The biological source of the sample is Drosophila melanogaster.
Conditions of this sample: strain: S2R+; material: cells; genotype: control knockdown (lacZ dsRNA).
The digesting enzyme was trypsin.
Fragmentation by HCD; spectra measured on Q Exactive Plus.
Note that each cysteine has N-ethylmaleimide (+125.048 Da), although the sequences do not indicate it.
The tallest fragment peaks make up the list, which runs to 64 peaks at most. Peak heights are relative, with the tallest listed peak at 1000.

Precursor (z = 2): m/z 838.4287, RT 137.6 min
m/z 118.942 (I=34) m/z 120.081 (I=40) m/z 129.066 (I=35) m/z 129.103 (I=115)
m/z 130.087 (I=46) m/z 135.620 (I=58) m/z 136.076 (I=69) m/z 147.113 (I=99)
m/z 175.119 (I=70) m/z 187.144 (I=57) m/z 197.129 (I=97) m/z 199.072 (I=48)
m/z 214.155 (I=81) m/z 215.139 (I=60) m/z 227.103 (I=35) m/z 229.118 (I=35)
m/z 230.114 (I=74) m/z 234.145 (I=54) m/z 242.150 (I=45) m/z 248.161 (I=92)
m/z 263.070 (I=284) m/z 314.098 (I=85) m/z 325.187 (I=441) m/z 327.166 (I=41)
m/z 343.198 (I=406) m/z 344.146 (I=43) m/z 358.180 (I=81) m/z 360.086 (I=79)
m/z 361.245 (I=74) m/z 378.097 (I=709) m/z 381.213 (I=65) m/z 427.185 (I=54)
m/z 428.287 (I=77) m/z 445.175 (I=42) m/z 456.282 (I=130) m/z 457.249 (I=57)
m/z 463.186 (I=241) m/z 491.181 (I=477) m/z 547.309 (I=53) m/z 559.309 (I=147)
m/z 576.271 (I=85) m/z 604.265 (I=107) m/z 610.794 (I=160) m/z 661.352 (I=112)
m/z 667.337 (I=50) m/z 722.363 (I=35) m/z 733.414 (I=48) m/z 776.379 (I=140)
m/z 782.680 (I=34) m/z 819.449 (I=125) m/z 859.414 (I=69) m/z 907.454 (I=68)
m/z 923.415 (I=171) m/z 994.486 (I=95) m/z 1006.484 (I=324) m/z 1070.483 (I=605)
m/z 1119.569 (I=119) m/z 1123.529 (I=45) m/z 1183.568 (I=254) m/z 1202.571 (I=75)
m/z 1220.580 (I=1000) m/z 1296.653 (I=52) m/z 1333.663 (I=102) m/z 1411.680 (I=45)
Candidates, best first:
1. ITQLPESGGSFPDLSK (0.99)
Molecular formula: C74H118N18O26; Intensity explained: 40%; Protein: Probable DNA mismatch repair protein Msh6 (Msh6, Q9VUM0); Taxon: Drosophila melanogaster; Observed mass: 1674.843 Da
Labelled peaks: 120.081 = imm. F | 129.103 = y1-H2O | 130.087 = y1-NH3 | 147.113 = y1 | 187.144 = a2 | 197.129 = b2-H2O | 215.139 = b2 | 234.145 = y2 | 325.187 = b3-H2O | 343.198 = b3 | 428.287 = a4 | 456.282 = b4 | 559.309 = y5 | 610.794 = y12(2+) | 667.337 = y13(2+) | 722.363 = y14-H2O(2+) | 776.379 = y7-NH3 | 907.454 = y9 | 994.486 = y10 | 1123.529 = y11 | 1202.571 = y12-H2O | 1220.580 = y12 | 1333.663 = y13
Apparently also in the isolation window: M[Oxidation]DDLIFM[Oxidation]DNGELTK [z=2] - 248.161 = y2 | 263.070 = b2 | 361.245 = y3 | 378.097 = b3 | 491.181 = b4 | 547.309 = y5 | 604.265 = b5 | 661.352 = y6 | 923.415 = y8 | 1070.483 = y9 | 1183.568 = y10 | 1296.653 = y11 | 1411.680 = y12